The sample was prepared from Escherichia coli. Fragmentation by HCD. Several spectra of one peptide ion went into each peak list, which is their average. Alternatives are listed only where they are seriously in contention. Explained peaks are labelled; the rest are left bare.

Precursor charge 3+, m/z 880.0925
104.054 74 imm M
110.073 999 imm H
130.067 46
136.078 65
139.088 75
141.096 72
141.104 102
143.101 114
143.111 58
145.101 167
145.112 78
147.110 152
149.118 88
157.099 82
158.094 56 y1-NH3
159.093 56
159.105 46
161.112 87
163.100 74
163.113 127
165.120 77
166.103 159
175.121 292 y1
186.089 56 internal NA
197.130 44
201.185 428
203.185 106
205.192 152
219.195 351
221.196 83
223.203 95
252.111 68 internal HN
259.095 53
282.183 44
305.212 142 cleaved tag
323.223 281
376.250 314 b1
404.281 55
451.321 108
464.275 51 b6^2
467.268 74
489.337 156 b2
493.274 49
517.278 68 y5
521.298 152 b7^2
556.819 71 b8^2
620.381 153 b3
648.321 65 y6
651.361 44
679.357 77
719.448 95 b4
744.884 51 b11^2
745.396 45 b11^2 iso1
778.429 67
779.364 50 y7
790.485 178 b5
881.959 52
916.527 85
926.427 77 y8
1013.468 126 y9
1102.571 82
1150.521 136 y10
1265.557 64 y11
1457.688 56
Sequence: [+304.2054]-AIMVAHNANFDHSFMMAAAER - 0.99
Mods: an iTRAQ 8-plex tag on the N-terminus; Elemental formula: C107[13C]7H176N33[15N]O32S3; Theoretical neutral mass: 2637.2557 Da; Backbone bonds with an ion: 16 of 20; Taxon: Escherichia coli